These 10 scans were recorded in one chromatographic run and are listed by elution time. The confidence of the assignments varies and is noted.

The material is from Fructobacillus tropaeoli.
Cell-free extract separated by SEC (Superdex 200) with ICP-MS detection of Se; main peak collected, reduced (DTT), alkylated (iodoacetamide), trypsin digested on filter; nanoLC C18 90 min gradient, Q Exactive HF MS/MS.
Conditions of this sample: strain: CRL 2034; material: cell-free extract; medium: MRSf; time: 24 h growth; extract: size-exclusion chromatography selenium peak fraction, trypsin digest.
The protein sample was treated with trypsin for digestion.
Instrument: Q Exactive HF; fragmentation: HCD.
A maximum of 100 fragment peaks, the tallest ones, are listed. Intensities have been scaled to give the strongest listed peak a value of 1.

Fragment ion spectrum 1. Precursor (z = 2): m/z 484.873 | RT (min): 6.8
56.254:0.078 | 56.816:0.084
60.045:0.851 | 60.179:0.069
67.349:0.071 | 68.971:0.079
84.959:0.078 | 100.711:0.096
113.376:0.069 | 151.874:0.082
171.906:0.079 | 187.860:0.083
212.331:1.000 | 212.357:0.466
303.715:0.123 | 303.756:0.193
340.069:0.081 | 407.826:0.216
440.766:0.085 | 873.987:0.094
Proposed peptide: none found

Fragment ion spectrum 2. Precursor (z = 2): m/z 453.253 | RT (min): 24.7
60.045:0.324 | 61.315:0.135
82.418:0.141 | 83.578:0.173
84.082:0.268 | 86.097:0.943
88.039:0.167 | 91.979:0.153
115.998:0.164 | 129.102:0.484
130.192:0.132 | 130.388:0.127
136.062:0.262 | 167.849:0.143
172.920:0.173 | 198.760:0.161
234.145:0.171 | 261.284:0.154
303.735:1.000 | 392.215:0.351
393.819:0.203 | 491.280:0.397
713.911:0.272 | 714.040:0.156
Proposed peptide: EATIVASSK
Probability: 70%
Fragment ions:
- 60.05: immonium S
- 84.08: immonium K-NH3
- 86.10: immonium L/I
- 129.10: y_1-H2O
- 234.15: y_2
- 392.22: y_4
- 491.28: y_5

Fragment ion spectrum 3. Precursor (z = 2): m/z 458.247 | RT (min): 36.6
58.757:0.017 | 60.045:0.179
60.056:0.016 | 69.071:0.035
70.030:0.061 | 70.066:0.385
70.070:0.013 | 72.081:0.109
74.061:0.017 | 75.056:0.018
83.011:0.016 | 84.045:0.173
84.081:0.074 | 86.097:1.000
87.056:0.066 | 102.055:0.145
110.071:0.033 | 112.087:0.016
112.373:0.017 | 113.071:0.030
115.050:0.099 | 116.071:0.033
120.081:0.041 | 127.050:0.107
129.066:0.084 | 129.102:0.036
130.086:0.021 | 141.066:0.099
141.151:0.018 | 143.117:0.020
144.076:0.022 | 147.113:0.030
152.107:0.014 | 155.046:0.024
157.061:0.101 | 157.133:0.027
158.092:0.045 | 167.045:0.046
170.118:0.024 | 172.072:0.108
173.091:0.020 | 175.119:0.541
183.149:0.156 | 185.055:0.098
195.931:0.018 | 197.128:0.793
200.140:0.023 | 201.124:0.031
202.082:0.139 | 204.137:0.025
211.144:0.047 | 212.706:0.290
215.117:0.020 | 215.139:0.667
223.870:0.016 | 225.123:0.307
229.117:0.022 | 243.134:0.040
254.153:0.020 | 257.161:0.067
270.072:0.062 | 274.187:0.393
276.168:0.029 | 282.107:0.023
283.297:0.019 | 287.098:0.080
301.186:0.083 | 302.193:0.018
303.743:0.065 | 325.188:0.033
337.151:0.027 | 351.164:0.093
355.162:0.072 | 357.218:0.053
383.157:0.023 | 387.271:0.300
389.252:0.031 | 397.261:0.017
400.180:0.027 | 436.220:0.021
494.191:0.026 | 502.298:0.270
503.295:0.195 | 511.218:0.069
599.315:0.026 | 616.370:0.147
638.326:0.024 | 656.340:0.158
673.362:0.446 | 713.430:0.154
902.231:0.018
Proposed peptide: ELGNDLVR
Probability: 80%
Fragment ions:
- 72.08: immonium V
- 84.05: immonium E-H2O
- 86.10: immonium L/I
- 87.06: immonium N
- 102.06: a_1
- 112.09: immonium R-NH3
- 144.08: internal-GN-CO
- 158.09: y_1-NH3
- 172.07: internal-GN
- 175.12: y_1
- 201.12: internal-DL-CO
- 215.14: a_2
- 225.12: b_2-H2O
- 229.12: internal-DL
- 243.13: b_2
- 257.16: y_2-NH3
- 274.19: y_2
- 287.10: internal-GND
- 387.27: y_3
- 400.18: internal-LGND
- 502.30: y_4
- 511.22: b_5-H2O
- 599.32: y_5-NH3
- 656.34: y_6-NH3
- 673.36: y_6

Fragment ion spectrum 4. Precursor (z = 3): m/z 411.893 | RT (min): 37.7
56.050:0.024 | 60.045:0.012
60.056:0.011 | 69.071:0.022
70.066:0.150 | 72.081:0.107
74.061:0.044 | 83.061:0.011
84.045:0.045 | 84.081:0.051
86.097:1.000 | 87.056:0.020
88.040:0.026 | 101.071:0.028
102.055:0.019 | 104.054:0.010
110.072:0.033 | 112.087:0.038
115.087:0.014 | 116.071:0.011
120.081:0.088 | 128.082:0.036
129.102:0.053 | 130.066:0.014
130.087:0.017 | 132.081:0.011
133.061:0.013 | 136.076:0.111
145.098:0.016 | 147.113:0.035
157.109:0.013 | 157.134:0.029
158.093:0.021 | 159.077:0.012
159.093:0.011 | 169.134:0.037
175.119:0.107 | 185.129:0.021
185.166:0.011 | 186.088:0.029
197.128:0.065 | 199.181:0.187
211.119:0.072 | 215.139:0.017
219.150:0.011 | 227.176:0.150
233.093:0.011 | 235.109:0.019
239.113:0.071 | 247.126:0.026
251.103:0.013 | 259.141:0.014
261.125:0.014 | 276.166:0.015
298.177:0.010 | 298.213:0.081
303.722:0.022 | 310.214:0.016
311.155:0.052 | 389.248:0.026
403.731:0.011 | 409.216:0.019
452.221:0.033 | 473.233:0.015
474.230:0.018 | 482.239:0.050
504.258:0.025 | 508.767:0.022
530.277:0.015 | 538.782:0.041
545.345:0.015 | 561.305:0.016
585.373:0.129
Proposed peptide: unknown

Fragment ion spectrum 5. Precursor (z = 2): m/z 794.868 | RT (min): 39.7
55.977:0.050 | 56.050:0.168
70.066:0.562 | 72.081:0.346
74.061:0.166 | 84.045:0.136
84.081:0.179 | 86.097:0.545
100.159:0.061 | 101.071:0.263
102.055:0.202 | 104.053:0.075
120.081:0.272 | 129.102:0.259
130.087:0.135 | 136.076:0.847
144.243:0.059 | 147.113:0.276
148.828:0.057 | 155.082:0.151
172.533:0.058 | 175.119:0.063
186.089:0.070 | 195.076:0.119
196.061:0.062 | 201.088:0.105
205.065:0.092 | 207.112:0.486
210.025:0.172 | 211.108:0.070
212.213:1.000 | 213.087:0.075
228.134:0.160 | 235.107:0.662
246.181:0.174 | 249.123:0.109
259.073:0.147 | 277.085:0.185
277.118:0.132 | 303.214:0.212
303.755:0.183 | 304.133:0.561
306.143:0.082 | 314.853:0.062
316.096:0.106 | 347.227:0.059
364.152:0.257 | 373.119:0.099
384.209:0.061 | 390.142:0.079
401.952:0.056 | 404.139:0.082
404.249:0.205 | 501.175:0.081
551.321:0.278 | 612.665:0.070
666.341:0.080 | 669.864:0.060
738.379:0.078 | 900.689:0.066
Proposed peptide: not identified

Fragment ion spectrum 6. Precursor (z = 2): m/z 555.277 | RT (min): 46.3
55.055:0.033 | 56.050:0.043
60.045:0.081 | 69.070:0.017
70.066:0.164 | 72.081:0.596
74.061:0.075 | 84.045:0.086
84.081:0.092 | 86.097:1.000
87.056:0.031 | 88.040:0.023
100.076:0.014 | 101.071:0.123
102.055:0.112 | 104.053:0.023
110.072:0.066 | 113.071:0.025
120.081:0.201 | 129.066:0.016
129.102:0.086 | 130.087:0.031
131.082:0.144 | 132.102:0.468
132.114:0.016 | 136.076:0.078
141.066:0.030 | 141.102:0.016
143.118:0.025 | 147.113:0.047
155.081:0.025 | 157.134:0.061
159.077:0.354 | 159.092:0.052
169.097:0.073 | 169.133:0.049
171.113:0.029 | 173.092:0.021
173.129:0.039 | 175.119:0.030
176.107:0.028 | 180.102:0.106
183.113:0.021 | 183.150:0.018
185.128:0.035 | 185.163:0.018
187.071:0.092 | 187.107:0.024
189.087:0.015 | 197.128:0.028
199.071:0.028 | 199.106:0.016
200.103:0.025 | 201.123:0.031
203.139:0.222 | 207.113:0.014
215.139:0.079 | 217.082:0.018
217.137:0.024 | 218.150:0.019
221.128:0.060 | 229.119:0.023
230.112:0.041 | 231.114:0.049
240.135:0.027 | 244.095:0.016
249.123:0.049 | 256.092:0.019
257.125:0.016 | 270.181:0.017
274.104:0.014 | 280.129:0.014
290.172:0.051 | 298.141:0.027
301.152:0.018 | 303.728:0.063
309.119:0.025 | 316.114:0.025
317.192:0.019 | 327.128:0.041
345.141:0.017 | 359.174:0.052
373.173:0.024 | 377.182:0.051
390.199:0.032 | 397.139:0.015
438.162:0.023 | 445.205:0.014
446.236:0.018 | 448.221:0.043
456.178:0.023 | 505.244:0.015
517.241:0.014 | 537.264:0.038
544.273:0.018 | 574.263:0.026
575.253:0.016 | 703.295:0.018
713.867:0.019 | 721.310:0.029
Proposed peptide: no peptide assigned

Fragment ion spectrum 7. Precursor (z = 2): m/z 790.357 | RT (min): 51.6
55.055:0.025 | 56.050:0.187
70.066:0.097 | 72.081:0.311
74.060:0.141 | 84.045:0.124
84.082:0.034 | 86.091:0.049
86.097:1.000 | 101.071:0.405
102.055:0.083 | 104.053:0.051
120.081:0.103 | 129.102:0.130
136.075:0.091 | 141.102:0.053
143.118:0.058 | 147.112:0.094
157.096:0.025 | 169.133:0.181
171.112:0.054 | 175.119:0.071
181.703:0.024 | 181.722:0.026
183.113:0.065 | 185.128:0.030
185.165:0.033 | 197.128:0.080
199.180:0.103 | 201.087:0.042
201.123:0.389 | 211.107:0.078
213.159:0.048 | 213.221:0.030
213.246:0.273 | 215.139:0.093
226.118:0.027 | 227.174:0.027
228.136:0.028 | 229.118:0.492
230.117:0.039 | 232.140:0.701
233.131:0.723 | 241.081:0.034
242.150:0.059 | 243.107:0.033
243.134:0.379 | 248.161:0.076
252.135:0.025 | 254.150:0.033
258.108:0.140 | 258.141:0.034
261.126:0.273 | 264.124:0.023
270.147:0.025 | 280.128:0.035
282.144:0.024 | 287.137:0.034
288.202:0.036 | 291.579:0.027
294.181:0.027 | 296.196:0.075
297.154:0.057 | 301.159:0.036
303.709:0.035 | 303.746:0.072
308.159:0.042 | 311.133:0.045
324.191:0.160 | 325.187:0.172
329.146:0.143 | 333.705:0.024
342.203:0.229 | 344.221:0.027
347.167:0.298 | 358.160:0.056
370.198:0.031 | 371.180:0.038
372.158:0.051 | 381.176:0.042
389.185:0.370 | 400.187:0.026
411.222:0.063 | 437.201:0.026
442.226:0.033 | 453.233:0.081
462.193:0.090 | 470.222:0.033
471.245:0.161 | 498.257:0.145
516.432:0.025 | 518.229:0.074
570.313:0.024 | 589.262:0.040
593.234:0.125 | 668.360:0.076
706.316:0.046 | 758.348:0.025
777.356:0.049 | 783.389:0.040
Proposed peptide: unassigned
A peptide near this m/z would explain some peaks: EVIEVAGVDGISYTK, 2+, precursor 790.41. Ions: y_1 147.11, b_2 229.12, y_2 248.16, b_3 342.20, y_3 411.22, b_4 471.25, y_4 498.26, b_5 570.31, y_6 668.36, y_7 783.39

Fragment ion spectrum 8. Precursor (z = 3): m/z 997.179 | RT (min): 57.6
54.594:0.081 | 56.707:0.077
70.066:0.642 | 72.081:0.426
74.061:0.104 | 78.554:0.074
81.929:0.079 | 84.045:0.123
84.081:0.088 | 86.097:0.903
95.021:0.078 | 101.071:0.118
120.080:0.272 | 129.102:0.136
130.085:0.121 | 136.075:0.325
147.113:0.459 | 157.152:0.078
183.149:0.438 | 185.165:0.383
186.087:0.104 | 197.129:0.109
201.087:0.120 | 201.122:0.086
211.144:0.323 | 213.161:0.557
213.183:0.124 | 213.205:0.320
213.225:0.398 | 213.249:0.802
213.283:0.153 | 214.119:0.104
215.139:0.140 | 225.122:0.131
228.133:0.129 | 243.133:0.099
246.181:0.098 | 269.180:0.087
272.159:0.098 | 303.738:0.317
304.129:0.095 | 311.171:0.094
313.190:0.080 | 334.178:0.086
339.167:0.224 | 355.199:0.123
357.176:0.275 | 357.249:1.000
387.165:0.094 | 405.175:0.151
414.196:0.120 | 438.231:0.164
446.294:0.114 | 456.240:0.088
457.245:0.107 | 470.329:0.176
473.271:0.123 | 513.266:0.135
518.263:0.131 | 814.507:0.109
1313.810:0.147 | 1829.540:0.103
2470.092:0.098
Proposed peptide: none found

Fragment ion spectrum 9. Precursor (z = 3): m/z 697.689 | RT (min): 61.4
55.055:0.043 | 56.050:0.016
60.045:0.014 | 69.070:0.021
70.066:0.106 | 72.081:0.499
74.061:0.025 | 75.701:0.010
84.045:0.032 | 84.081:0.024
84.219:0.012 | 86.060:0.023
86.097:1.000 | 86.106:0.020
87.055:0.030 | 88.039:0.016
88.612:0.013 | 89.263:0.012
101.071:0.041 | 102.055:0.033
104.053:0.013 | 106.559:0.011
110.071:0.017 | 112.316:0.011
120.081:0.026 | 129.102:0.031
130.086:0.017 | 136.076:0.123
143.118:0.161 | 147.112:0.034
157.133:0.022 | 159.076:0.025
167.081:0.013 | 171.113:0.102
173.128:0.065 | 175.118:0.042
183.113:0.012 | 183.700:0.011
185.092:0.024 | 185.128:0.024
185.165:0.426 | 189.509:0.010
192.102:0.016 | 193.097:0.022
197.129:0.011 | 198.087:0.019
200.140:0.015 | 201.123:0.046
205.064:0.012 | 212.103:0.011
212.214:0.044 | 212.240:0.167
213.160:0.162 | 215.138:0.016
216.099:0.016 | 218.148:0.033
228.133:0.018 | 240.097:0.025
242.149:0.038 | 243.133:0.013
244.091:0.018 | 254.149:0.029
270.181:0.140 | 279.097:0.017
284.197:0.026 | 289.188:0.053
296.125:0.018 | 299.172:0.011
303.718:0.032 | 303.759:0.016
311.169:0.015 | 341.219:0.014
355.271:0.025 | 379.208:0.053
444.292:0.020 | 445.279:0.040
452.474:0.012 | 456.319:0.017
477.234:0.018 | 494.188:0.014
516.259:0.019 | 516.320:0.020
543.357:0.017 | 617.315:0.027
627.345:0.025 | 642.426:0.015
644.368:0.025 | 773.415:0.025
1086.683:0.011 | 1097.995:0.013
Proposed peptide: unassigned

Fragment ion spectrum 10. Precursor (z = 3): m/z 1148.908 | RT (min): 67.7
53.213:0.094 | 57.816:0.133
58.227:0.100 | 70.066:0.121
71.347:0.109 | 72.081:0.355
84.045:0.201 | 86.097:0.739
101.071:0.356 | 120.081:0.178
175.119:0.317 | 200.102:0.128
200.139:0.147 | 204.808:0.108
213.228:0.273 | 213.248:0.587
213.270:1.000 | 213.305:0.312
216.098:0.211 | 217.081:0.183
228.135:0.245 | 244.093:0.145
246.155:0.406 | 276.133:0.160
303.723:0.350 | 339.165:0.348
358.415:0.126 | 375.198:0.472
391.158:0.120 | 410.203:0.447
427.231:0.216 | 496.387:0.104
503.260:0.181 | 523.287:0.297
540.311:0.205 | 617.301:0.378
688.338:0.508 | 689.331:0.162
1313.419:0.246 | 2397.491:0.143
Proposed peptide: unknown